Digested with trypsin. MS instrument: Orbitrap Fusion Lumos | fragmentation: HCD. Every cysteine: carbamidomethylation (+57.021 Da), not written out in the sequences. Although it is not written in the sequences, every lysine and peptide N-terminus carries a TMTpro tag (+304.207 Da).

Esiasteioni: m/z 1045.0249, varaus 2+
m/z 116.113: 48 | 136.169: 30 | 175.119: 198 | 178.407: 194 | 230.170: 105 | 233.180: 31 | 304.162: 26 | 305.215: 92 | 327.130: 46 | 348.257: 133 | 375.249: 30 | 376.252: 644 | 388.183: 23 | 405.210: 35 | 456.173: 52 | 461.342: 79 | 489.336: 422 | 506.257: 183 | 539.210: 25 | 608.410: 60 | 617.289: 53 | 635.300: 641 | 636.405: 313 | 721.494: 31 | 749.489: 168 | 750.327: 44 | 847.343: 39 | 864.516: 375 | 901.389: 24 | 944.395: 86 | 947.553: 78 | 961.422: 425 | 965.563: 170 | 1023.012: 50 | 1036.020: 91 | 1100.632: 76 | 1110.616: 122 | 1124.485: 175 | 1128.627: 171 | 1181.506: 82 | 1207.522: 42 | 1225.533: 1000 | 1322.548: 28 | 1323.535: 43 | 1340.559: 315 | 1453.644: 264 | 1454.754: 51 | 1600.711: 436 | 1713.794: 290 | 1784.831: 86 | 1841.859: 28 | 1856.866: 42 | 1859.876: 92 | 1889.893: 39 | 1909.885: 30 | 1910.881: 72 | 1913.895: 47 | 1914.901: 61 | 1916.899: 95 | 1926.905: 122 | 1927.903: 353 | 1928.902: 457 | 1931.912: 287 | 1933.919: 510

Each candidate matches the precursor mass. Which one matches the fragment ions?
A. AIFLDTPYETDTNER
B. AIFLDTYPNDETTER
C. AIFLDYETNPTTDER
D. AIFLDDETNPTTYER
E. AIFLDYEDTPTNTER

B, AIFLDTYPNDETTER.

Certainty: 99%
Peak labels:
| m/z | ion |
|---|---|
| 1225.533 | y10 |
| 376.252 | b1 |
| 635.300 | y5 |
| 1600.711 | y13 |
| 961.422 | y8 |
| 489.336 | b2 |
| 864.516 | b5 |
| 1340.559 | y11 |
| 636.405 | b3 |
| 1713.794 | y14 |
| 1453.644 | y12 |
| 175.119 | y1 |
| 506.257 | y4 |
| 1124.485 | y9 |
| 1128.627 | b7 |
| 965.563 | b6 |
| 749.489 | b4 |
| 348.257 | a1 |
| 1110.616 | b7-H2O |
| 305.215 | cleaved tag |
| 1036.020 | parent-H2O 2+ |
| 944.395 | y8-NH3 |
| 461.342 | a2 |
| 947.553 | b6-H2O |
| 1100.632 | a7 |
| 608.410 | a3 |
| 617.289 | y5-H2O |
| 456.173 | internal-PNDE |
| 1454.754 | b10 |
| 327.130 | internal-PND |
| 750.327 | y6 |
| 1323.535 | y11-NH3 |
| 1207.522 | y10-H2O |
| 847.343 | y7-NH3 |
| 405.210 | y3 |
| 721.494 | a4 |
| 1322.548 | y11-H2O |
| 304.162 | y2 |
| 388.183 | y3-NH3 |